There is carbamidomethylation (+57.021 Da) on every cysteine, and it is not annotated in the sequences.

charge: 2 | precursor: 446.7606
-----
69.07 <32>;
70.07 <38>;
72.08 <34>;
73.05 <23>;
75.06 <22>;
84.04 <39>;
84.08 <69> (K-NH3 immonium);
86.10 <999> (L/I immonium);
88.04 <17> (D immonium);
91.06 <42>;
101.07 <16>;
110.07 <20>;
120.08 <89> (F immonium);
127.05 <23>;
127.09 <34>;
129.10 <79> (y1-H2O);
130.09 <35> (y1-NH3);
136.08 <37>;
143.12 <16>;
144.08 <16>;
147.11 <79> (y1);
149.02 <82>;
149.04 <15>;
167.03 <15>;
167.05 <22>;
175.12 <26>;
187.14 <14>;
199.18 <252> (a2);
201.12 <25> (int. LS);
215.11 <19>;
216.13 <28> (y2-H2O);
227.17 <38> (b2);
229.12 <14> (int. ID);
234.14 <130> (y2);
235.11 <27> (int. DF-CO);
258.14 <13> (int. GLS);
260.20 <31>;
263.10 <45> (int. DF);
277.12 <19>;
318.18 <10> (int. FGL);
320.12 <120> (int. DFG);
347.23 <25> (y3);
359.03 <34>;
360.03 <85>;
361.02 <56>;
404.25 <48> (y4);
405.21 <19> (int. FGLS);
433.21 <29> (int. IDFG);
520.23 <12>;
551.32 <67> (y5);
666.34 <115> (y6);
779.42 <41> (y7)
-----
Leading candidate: IIDFGLSK (90%); alternatively LIDFGLSK (5%)
These differ only by I and L, which have the same mass.
Theoretical neutral mass: 891.5066 Da
Precursor error: +0.1 ppm
Bond coverage: 7 of 7
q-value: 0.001
Protein's organism: Phaeodactylum tricornutum
Measured neutral mass: 891.507 Da
Residues whose order the peaks leave open: none

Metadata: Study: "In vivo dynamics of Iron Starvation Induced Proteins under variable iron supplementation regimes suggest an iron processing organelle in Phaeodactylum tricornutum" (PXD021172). The sample material stems from Phaeodactylum tricornutum. Conditions of this sample: material: cells. The proteins had been digested by trypsin. For these measurements the instrument was Q Exactive Plus.